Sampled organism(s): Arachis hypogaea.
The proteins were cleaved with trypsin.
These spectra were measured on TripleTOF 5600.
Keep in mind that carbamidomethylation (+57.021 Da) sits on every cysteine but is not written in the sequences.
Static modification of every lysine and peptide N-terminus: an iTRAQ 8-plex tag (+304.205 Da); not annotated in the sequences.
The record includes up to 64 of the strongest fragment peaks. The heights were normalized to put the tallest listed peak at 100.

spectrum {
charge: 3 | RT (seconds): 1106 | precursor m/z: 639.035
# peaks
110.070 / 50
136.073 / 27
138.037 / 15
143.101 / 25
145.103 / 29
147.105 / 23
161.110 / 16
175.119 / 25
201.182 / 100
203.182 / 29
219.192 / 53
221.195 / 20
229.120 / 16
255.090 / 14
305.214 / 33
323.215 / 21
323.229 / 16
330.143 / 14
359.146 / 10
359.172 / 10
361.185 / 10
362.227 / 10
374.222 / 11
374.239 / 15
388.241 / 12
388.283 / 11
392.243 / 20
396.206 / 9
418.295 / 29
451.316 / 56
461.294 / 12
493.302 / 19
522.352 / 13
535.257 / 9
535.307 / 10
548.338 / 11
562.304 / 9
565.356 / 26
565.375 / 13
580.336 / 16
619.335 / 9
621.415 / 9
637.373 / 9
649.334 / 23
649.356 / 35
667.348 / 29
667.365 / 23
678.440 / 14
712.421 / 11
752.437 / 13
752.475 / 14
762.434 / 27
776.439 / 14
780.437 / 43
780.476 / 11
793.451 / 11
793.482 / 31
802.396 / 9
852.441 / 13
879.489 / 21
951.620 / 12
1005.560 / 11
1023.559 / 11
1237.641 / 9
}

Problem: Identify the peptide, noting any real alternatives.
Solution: STSSLVSGVDINK
Assignment confidence: 99%

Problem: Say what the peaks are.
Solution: 451.316 (y1+), 565.356 (y2+), 678.440 (y3+), 793.482 (y4+), 762.434 (y12++), 392.243 (b1+), 493.302 (b2+), 667.348 (b4+), 780.437 (b5+), 1023.559 (b8+), 1237.641 (b10+), 548.338 (y2-NH3+), 776.439 (y4-NH3+), 388.241 (y4-H2O++), 562.304 (b3-H2O+), 649.356 (b4-H2O+), 1005.560 (b8-H2O+), 752.437 (a5+)

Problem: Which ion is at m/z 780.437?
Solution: Ion: b5+. m/z: 780.437. Corresponds to the first 5 residues (STSSL), charge 1+.